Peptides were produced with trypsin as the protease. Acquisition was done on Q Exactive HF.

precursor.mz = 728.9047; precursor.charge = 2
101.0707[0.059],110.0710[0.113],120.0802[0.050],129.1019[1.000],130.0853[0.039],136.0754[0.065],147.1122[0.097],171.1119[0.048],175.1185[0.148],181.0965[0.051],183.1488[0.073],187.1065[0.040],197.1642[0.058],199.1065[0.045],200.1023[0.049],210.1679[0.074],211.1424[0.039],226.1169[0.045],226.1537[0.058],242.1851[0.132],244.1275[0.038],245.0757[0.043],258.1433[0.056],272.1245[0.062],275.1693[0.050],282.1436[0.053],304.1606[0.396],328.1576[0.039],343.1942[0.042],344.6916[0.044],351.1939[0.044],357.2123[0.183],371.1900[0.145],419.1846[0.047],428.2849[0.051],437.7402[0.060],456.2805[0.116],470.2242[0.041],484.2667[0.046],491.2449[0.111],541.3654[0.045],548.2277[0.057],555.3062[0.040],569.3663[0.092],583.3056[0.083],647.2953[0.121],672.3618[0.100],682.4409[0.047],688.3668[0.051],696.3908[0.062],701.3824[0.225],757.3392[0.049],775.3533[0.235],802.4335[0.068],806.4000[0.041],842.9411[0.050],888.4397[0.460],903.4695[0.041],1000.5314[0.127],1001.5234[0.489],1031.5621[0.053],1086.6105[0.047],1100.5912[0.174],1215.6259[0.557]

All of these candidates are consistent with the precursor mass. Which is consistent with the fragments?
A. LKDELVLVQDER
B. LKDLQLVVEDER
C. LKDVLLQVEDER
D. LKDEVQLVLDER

Pick C, LKDVLLQVEDER. Tally of matched b and y ions: 8 for A, 10 for B, 16 for C and 8 for D.

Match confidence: firm, 99%
Peak annotations: 101.0707 imm(Q), 175.1185 y1, 242.1851 b2, 244.1275 int KD, 245.0757 int ED, 304.1606 y2, 343.1942 int KDV, 357.2123 b3, 419.1846 y3, 428.2849 a4, 456.2805 b4, 541.3654 a5, 548.2277 y4, 569.3663 b5, 647.2953 y5, 672.3618 y11(2+), 682.4409 b6, 757.3392 y6-H2O, 775.3533 y6, 888.4397 y7, 1001.5234 y8, 1100.5912 y9, 1215.6259 y10
Looks chimeric with: KPLPDHVSIVEPKDEILPTTPISEQK (4+), giving 147.1122 y1, 226.1537 b2, 275.1693 y2, 491.2449 y4, 701.3824 y6, 802.4335 y7, 903.4695 y8, 1000.5314 y9